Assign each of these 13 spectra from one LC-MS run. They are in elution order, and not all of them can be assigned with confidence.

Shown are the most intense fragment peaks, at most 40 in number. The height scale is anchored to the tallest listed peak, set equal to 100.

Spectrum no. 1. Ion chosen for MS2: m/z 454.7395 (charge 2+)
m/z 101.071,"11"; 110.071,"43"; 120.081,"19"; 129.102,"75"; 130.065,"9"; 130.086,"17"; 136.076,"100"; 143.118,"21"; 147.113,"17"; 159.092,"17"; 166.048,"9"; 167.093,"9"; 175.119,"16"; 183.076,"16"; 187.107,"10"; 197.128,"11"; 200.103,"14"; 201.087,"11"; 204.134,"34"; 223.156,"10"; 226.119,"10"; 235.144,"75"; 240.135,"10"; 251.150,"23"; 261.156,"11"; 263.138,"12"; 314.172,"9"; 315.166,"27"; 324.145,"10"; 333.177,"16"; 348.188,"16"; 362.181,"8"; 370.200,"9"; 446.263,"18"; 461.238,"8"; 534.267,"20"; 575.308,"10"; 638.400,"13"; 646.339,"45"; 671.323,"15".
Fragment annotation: 147.11 [y1 +K] | 333.18 [y2 +E(cam)] | 446.26 [y3 +I] | 575.31 [y4 +E] | 646.34 [y5 +A] | 263.14 [b2 +YV] | 129.10 [y1-H2O] | 130.09 [y1-NH3] | 315.17 [y2-H2O] | 235.14 [a2] | 183.08 [AE-H2O internal] | 201.09 [AE internal] | 314.17 [AEI internal] | 136.08 [immonium Y]
Putative peptide: YVAEIE(cam)K
P(correct): 0.75

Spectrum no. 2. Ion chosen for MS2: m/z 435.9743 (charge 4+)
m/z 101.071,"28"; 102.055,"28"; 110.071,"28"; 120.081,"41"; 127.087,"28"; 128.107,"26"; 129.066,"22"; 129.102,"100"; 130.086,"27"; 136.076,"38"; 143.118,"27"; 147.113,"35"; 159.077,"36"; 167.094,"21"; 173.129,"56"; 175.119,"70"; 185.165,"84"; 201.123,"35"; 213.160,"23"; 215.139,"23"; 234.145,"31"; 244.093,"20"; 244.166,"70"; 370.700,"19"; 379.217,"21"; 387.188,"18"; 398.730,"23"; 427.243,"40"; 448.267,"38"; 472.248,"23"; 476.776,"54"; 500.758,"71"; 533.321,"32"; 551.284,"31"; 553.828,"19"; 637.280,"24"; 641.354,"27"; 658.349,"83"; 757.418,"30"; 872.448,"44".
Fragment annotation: 175.12 [y1 +R] | 130.09 [y3+++ +GR] | 370.70 [y6++ +TH(cam)G] | 427.24 [y7++ +L] | 476.78 [y8++ +V] | 533.32 [y9++ +I] | 641.35 [y11++ +SE] | 215.14 [a2] | 102.06 [immonium E] | 110.07 [immonium H]
Putative peptide: LEGC(cam)SEIVLTH(cam)GGRR
P(correct): 0.70

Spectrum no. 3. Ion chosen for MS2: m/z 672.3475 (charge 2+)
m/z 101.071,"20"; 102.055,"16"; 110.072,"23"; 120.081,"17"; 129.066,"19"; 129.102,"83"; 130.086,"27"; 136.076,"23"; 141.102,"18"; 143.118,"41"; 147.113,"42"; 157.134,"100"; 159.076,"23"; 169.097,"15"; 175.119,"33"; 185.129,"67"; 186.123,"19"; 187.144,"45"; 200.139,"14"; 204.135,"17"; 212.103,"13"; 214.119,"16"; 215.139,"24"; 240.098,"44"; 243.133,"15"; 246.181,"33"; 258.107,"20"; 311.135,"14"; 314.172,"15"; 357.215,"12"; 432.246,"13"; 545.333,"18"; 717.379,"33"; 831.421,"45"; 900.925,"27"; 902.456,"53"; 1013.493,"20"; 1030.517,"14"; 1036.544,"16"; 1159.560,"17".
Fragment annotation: 147.11 [y1 +K] | 246.18 [y2 +V] | 432.25 [y3 +E(cam)] | 545.33 [y4 +L] | 717.38 [y6 +GD] | 831.42 [y7 +N] | 902.46 [y8 +A] | 1030.52 [y9 +Q] | 1159.56 [y10 +E] | 185.13 [b2 +AL] | 314.17 [b3 +E] | 129.10 [y1-H2O] | 130.09 [y1-NH3] | 1013.49 [y9-NH3] | 157.13 [a2] | 215.14 [LE-CO internal] | 240.10 [EQ-H2O internal] | 243.13 [LE internal] | 258.11 [EQ internal] | 101.07 [immonium Q] | 102.06 [immonium E]
Putative peptide: ALEQANGDLE(cam)VK
P(correct): 0.65
Lower-ranked matches: ALEQANGD(cam)LEVK (confidence 0.05)

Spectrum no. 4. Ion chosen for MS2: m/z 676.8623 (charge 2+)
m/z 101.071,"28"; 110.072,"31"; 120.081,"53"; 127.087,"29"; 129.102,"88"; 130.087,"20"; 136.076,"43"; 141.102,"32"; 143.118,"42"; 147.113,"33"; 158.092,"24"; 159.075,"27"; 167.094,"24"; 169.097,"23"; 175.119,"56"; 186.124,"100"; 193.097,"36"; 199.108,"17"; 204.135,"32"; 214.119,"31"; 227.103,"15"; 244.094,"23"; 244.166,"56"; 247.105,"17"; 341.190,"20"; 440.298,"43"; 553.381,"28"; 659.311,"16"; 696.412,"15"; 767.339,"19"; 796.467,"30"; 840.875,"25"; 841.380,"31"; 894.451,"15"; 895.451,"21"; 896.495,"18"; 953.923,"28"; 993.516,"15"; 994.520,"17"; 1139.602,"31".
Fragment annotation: 147.11 [y1 +K] | 341.19 [y2 +H(cam)] | 696.41 [y5 +LEL] | 1139.60 [y9] | 214.12 [b2 +NV] | 129.10 [y1-H2O] | 130.09 [y1-NH3] | 994.52 [b9-H2O] | 186.12 [a2] | 110.07 [immonium H]
Putative peptide: NVNESLLELH(cam)K
P(correct): 0.40

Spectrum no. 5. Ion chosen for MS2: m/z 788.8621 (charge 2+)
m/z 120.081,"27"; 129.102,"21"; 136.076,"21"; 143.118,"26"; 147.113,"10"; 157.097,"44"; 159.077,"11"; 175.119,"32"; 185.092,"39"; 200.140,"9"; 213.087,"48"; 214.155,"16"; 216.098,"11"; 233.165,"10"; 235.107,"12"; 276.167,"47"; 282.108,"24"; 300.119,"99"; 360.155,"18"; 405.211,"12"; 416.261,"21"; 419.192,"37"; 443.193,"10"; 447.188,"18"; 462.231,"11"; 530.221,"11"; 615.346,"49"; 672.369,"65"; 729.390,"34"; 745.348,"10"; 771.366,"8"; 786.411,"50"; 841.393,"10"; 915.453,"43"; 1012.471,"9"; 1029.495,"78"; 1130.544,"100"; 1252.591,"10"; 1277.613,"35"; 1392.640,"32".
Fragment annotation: 175.12 [y1 +R] | 276.17 [y2 +T] | 462.23 [y3 +E(cam)] | 672.37 [y5 +PL] | 786.41 [y6 +N] | 915.45 [y7 +E] | 1029.50 [y8 +N] | 1130.54 [y9 +T] | 1277.61 [y10 +F] | 1392.64 [y11 +D] | 745.35 [y12++ +P] | 185.09 [b2 +SP] | 300.12 [b3 +D] | 447.19 [b4 +F] | 1012.47 [y8-NH3] | 282.11 [b3-H2O] | 530.22 [b5-H2O] | 157.10 [a2] | 419.19 [a4] | 213.09 [PD internal] | 216.10 [TN internal] | 360.16 [PDF internal] | 120.08 [immonium F]
Putative peptide: SPDFTNENPLE(cam)TR
P(correct): 0.60
Lower-ranked matches: SPDFTNE(cam)NPLETR (confidence 0.15)

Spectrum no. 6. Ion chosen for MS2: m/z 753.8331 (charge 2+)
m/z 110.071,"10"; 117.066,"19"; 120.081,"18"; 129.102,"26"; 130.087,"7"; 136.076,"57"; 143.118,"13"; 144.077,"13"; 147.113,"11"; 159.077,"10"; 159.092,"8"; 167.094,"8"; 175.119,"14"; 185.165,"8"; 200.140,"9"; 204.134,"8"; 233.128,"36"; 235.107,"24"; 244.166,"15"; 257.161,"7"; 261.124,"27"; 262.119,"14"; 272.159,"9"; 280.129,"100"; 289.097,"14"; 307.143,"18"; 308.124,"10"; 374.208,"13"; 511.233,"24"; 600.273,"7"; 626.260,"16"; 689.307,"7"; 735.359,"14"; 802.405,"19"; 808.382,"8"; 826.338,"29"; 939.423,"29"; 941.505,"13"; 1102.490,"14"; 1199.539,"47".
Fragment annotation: 147.11 [y1 +K] | 307.14 [y2 +C(cam)] | 511.23 [y4 +GF] | 626.26 [y5 +D] | 826.34 [y7 +AE] | 939.42 [y8 +L] | 1102.49 [y9 +Y] | 1199.54 [y10 +P] | 600.27 [y10++] | 308.12 [b2 +(cam)-SY] | 129.10 [y1-H2O] | 130.09 [y1-NH3] | 117.07 [a1] | 280.13 [a2] | 233.13 [YP-CO internal] | 261.12 [YP internal] | 374.21 [PYL internal] | 120.08 [immonium F] | 136.08 [immonium Y]
Putative peptide: (cam)-SYPYLAEDGFC(cam)K
P(correct): 0.65

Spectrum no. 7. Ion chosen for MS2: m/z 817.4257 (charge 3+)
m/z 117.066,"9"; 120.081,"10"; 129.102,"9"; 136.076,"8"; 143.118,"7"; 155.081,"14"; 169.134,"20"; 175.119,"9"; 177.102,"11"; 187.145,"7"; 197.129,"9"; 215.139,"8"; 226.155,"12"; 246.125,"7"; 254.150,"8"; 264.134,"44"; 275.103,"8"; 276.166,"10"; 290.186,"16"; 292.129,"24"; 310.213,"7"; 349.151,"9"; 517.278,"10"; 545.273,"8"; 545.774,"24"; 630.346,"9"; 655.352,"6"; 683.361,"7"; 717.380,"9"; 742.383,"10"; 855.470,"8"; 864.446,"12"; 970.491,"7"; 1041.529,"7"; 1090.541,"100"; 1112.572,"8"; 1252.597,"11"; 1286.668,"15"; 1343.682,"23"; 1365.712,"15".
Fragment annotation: 175.12 [y1 +R] | 276.17 [y2 +T] | 655.35 [y5 +HIE] | 742.38 [y6 +S] | 855.47 [y7 +L] | 970.49 [y8 +D] | 1041.53 [y9 +A] | 1112.57 [y10 +A] | 1365.71 [y13 +PGV] | 683.36 [y13++] | 215.14 [b2 +LT] | 197.13 [b2-H2O] | 310.21 [b3-H2O] | 187.15 [a2] | 254.15 [PGV internal] | 136.08 [immonium Y]
Putative peptide: LTLYDIAH(cam)TPGVAADLSHIETR
P(correct): 0.25
Lower-ranked matches: LTLYD(cam)IAHTPGVAADLSHIETR (confidence 0.15)

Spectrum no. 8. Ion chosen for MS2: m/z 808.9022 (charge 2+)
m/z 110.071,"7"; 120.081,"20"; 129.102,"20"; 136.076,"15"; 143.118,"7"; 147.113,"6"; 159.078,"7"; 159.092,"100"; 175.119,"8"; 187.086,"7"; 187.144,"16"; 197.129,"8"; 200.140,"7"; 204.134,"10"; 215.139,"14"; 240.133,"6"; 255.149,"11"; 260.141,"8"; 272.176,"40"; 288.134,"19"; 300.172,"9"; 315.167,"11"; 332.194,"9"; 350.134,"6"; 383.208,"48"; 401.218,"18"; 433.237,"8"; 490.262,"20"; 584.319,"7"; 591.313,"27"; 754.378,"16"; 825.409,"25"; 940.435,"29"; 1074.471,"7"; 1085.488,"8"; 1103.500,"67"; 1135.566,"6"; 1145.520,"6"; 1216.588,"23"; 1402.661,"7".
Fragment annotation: no assignments
Putative peptide: no confident match

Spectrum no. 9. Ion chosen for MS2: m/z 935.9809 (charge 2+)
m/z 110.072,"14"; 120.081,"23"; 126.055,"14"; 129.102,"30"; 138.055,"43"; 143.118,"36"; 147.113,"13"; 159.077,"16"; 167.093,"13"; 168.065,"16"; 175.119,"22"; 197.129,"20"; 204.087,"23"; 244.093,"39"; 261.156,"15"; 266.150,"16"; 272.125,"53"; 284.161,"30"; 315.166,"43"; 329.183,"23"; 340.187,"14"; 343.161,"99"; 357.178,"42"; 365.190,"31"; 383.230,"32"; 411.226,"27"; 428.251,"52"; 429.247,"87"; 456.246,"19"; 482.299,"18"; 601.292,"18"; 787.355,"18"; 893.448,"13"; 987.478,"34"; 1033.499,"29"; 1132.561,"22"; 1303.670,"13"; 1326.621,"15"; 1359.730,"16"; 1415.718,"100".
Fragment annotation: 147.11 [y1 +K] | 261.16 [y2 +N] | 429.25 [y4 +PA] | 601.29 [y6 +GD] | 787.36 [y7 +E(cam)] | 1033.50 [y9 +VF] | 1132.56 [y10 +V] | 1415.72 [y13 +PSV] | 272.13 [b3 +VGD] | 343.16 [b4 +A] | 456.25 [b5 +I] | 315.17 [y3-NH3] | 129.10 [a2] | 428.25 [a5] | 244.09 [E(cam)G internal] | 266.15 [PSV-H2O internal] | 284.16 [PSV internal] | 357.18 [GDAI internal] | 383.23 [PSVV internal] | 482.30 [PSVVV internal] | 120.08 [immonium F]
Putative peptide: VGDAIPSVVVFE(cam)GDPANK
P(correct): 0.70
Lower-ranked matches: VGDAIPSVVVFEGD(cam)PANK (confidence 0.05)

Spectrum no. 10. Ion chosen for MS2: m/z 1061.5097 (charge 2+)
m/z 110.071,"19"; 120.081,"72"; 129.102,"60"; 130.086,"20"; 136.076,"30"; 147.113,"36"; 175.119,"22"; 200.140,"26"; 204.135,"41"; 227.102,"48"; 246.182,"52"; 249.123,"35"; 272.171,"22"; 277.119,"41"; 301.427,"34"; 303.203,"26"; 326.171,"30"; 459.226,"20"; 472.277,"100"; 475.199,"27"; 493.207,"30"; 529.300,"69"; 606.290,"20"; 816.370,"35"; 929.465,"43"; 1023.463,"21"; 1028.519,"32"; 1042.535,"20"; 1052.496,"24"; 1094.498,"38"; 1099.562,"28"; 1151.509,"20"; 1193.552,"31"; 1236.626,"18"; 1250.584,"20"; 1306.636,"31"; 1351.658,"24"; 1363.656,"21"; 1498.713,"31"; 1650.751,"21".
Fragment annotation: 147.11 [y1 +K] | 246.18 [y2 +V] | 472.28 [y4 +PE] | 816.37 [y7 +GDD(cam)] | 929.47 [y8 +L] | 1028.52 [y9 +V] | 1099.56 [y10 +A] | 1236.63 [y11 +H] | 1351.66 [y12 +D] | 1498.71 [y13 +F] | 277.12 [b2 +EF] | 1023.46 [b8] | 1094.50 [b9 +A] | 1193.55 [b10 +V] | 1306.64 [b11 +L] | 1363.66 [b12 +G] | 1650.75 [b14 +DD(cam)] | 129.10 [y1-H2O] | 130.09 [y1-NH3] | 493.21 [b4-H2O] | 606.29 [b5-H2O] | 249.12 [a2] | 1052.50 [parent-H2O++] | 227.10 [PE internal] | 326.17 [PEV internal] | 110.07 [immonium H] | 120.08 [immonium F]
Putative peptide: EFFSLFDHAVLGDD(cam)PEVK
P(correct): 0.40
Lower-ranked matches: EFFSLFDHAVLGD(cam)DPEVK (confidence 0.35)

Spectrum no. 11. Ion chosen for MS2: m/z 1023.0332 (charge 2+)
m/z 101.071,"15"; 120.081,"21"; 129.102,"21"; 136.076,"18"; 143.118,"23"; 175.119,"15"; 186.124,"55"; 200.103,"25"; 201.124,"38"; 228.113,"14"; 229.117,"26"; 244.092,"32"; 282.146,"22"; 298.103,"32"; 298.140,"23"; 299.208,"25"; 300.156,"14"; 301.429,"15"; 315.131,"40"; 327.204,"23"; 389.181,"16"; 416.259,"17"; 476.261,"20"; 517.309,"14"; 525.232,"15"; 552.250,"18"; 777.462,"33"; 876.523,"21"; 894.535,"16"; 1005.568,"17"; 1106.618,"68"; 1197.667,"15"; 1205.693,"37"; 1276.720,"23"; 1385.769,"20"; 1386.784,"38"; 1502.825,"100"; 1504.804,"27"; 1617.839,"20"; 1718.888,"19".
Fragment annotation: no assignments
Putative peptide: unassigned

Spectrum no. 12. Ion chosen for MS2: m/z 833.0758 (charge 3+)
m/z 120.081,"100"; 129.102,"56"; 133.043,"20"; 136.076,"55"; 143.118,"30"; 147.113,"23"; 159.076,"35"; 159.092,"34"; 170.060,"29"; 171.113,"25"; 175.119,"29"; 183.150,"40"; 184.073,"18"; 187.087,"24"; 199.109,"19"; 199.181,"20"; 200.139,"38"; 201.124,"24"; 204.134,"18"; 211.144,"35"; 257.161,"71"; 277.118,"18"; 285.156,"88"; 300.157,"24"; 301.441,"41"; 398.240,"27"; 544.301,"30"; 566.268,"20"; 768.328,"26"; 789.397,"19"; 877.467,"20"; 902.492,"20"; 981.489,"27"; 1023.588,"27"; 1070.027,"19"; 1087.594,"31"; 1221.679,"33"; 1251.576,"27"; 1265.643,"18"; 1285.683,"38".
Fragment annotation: no assignments
Putative peptide: no confident match

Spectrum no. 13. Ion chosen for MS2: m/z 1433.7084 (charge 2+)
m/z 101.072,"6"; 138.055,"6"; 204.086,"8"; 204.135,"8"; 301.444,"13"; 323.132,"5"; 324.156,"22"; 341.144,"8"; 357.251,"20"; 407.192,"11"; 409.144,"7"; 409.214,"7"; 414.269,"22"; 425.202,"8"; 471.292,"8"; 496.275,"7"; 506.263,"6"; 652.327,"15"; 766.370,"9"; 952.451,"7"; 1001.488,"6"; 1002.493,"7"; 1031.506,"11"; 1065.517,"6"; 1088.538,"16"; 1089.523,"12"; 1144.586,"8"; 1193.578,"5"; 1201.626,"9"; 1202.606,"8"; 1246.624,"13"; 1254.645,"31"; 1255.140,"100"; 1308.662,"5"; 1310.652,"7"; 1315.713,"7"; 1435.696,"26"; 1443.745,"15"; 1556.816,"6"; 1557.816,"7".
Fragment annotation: 357.25 [y3 +PLK] | 471.29 [y4 +N] | 1001.49 [y8] | 1088.54 [y9 +S] | 1201.63 [y10 +L] | 1443.75 [y12 +EL] | 1556.82 [y13 +I] | 1254.65 [y21++] | 341.14 [b3-H2O] | 324.16 [PPE internal] | 425.20 [PPET internal] | 652.33 [PPETVQ internal] | 101.07 [immonium Q] | 1002.49 [y8 isotope] | 1557.82 [y13 isotope]
Putative peptide: ETQPPETVQNWIELLSGE(cam)TWNPLK
P(correct): 0.35

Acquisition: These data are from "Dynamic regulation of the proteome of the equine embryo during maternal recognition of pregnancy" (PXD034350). The sample derives from Equus caballus. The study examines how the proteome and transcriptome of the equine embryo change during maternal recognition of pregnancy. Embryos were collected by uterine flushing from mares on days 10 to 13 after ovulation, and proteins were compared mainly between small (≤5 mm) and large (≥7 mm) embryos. Sample details: material: embryo (conceptus). The peptides come from proteins digested with trypsin. MS instrument: Q Exactive HF | fragmentation: HCD.